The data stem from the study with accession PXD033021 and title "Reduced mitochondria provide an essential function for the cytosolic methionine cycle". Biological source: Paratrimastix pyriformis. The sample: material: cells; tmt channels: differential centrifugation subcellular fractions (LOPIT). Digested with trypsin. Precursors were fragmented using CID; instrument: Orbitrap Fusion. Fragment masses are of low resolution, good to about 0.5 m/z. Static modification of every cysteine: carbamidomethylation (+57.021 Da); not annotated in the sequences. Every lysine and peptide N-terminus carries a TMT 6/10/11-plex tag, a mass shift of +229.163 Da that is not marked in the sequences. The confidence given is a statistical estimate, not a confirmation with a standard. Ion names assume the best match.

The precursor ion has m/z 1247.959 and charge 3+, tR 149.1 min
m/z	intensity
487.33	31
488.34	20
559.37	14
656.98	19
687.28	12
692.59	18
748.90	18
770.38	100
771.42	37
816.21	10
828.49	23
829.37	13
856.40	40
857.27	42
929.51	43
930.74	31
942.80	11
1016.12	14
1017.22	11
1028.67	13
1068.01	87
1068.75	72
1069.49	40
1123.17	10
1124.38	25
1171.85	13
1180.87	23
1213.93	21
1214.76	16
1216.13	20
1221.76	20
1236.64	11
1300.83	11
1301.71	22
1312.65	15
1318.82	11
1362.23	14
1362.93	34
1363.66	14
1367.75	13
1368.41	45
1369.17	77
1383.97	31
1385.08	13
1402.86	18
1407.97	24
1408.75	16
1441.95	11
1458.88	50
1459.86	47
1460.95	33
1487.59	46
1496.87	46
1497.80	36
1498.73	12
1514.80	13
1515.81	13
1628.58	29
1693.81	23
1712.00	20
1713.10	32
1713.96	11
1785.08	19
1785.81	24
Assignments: [(559.37, "y5"), (687.28, "y6"), (929.51, "y8"), (1028.67, "y9"), (1213.93, "y11"), (1300.83, "y12"), (1458.88, "y14"), (1712.00, "y17"), (1628.58, "y33^2+"), (487.33, "b3"), (770.38, "b6"), (1312.65, "b11"), (1496.87, "b13"), (942.80, "b18^2+"), (1016.12, "b19^2+"), (1221.76, "b24^2+"), (692.59, "b12^2+ or y13-18^2+"), (771.42, "b6 iso1"), (1214.76, "y11 iso1"), (1459.86, "y14 iso1"), (1497.80, "b13 iso1")]
Best match: GAEPSVPQDMAALGDSGAFGPVGTSGQVLEQAEALR (good)
Calculated monoisotopic mass: 3740.8519 Da | Share of listed intensity explained: 35% | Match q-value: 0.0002 | Protein: Nuclear pore complex protein (PAPYR_2969, A0ABQ8UNH9) | Location: 524-559 | Precursor neutral mass: 3740.855 Da | Order not fixed by the main ion series: G1-E3, P4-V6, P7-A11, A12-L13, G14-A18, G20-V22, G23-T24, G26-Q27, L29-E30, A32-R36